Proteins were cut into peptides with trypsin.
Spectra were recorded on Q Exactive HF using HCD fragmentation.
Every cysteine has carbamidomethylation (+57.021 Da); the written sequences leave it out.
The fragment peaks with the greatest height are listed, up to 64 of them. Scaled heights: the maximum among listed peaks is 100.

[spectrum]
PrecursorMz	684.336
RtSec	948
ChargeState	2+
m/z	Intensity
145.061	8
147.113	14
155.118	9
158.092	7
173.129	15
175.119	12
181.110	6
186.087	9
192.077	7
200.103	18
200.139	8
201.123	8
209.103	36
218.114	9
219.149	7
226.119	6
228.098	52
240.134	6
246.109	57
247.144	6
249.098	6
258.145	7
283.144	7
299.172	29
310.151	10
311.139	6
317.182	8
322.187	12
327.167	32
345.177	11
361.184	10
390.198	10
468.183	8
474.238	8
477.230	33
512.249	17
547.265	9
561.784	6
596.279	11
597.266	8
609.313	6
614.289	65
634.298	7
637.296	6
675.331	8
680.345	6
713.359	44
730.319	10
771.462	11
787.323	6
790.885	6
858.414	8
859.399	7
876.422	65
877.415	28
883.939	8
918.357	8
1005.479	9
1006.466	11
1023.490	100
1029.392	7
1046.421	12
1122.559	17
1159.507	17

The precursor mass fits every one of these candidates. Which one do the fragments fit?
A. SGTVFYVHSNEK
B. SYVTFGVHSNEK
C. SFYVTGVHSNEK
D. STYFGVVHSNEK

It's A: SGTVFYVHSNEK.

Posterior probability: 99%
Assigned peaks:
147.113 y1
390.198 y3
477.230 y4
614.289 y5
713.359 y6
876.422 y7
1023.490 y8
512.249 y8(2+)
1122.559 y9
561.784 y9(2+)
145.061 b2
246.109 b3
345.177 b4
258.145 y2-H2O
596.279 y5-H2O
597.266 y5-NH3
858.414 y7-H2O
859.399 y7-NH3
1005.479 y8-H2O
1006.466 y8-NH3
228.098 b3-H2O
327.167 b4-H2O
474.238 b5-H2O
637.296 b6-H2O
218.114 a3
317.182 a4
675.331 parent-H2O(2+)
173.129 internal TV-CO
201.123 internal TV
219.149 internal VF-CO
247.144 internal VF
283.144 internal FY-CO
311.139 internal FY
468.183 internal HSNE
547.265 internal FYVH